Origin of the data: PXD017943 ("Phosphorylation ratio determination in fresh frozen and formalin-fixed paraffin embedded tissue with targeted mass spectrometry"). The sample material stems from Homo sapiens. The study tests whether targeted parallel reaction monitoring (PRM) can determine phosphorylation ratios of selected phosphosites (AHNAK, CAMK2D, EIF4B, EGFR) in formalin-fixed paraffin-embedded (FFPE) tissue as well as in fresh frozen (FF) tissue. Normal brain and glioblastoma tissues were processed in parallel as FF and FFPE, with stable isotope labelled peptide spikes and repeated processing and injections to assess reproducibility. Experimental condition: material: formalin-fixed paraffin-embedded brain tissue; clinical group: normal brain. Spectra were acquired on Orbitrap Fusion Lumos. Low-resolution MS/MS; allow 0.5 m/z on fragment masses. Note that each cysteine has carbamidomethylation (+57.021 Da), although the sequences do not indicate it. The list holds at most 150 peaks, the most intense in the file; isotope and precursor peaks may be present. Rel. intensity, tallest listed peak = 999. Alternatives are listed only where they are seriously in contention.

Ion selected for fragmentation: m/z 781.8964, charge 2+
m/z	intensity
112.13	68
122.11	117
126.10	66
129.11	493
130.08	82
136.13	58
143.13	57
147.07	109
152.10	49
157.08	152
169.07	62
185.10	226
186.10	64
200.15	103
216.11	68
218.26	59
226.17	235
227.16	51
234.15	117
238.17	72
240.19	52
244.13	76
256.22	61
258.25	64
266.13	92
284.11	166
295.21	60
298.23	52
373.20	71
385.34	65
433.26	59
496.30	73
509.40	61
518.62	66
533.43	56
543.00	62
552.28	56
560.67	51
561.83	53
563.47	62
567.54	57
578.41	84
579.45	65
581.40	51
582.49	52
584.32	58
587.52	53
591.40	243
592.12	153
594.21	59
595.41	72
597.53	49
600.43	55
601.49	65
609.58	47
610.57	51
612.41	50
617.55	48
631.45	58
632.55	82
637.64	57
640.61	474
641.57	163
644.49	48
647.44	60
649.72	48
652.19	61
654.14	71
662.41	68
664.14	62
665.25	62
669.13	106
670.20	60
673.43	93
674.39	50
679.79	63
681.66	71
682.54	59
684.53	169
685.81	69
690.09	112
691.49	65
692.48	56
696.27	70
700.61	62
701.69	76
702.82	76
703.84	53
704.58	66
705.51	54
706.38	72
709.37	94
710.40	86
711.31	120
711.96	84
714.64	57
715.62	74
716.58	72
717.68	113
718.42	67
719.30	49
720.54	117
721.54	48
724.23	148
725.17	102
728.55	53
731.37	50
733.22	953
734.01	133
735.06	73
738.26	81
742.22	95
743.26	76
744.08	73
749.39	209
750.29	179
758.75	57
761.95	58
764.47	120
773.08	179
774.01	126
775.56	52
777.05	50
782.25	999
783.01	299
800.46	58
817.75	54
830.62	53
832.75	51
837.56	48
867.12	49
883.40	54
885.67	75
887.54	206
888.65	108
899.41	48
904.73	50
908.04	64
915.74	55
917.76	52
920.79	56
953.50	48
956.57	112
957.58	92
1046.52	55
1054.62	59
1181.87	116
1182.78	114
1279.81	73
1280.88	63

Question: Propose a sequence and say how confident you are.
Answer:
1. SPVPKS[Phospho]PVEEAKSK - 99%

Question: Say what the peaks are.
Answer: y1 = 147.07 | y2 = 234.15 | y4 = 433.26 | y6 = 691.49 | y8 = 887.54 | y11^2 = 640.61 | y12^2 = 690.09 | b2 = 185.10 | b3 = 284.11 | b5 = 509.40 | y1-H2O = 129.11 | y2-H2O = 216.11 | y6-H2O = 673.43 | y9-H3PO4 = 956.57 | b3-H2O = 266.13 | b6-H3PO4 = 578.41 | a2 = 157.08 | a3 = 256.22 | prec-H3PO4^2 = 733.22 | prec-H2O^2 = 773.08 | y8 iso1 = 888.65

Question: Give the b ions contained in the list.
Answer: b2, b3 and b5.

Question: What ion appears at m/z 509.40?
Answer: At m/z 509.40: b5, corresponding to the first 5 residues (SPVPK), charge 1+.

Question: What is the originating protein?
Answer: Neurofilament medium polypeptide (NEFM, P07197), residues 680 to 693.

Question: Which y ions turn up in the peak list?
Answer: y1, y2, y4, y6, y8, y11 and y12.